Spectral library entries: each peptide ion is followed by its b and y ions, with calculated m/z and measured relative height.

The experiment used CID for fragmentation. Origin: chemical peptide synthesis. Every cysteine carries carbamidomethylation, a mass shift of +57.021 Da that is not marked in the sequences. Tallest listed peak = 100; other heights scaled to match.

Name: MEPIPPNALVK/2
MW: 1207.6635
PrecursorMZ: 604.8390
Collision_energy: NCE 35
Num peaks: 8
261.090 6 b2
358.143 1 b3
369.729 9 y7 2+
471.227 11 b4
474.797 100 y9 2+
539.319 2 y10 2+
738.451 36 y7
948.588 18 y9

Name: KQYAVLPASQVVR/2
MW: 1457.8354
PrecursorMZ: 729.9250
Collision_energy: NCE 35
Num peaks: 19
257.161 2 b2
373.256 2 y3
420.224 10 b3
491.261 11 b4
501.314 2 y4
588.346 2 y5
590.330 29 b5
642.869 1 b12 2+
659.383 3 y6
665.878 8 y12 2+
703.414 61 b6
756.436 100 y7
800.466 2 b7
869.520 54 y8
871.504 2 b8
968.589 25 y9
1039.626 22 y10
1202.689 14 y11
1284.731 3 b12

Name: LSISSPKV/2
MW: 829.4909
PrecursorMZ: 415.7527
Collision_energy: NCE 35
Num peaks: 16
201.123 46 b2
215.637 2 y4 2+
246.181 9 y2
314.207 5 b3
315.695 23 y6 2+
343.234 14 y3
357.213 7 b7 2+
359.211 5 y7 2+
401.239 11 b4
430.266 20 y4
488.271 2 b5
517.298 75 y5
585.324 2 b6
630.382 100 y6
713.419 12 b7
717.414 28 y7